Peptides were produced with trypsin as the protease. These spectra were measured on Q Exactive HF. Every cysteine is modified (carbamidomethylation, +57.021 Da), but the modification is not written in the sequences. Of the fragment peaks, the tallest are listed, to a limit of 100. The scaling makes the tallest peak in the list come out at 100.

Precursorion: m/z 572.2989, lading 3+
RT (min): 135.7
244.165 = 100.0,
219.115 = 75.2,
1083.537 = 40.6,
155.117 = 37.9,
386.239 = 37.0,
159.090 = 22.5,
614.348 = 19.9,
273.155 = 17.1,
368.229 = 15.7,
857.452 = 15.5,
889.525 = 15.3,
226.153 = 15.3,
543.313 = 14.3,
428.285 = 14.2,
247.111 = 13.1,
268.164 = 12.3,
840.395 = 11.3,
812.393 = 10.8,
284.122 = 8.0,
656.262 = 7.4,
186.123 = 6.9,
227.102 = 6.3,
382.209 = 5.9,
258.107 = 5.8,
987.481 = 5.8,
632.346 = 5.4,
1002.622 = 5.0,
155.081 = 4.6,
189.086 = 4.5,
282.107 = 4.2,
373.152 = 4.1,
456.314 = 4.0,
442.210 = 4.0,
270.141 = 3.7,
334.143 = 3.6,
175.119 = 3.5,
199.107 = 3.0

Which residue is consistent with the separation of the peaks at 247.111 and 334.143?
It works out to 87.032, which fits serine (S) (residue mass 87.032).

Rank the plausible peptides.
M[+15.9949]VSGKLPEGWADALPK
Match confidence: 99%

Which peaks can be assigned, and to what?
159.090 [immonium W] | 186.123 [internal GK] | 199.107 [internal PE-CO] | 219.115 [a2] | 226.153 [y2-H2O] | 227.102 [internal PE] | 244.165 [y2] | 247.111 [b2] | 258.107 [internal ADA] | 273.155 [internal SGK] | 284.122 [internal PEG] | 334.143 [b3] | 373.152 [b4-H2O] | 386.239 [internal SGKL] | 428.285 [y4] | 543.313 [y5] | 614.348 [y6] | 632.346 [b6] | 656.262 [internal PEGWAD] | 857.452 [y8] | 1083.537 [y10]

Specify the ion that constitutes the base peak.
The peak at m/z 244.165 comes from y2, that is, the last 2 residues (PK), charge 1+.

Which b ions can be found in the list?
b2, b3 and b6.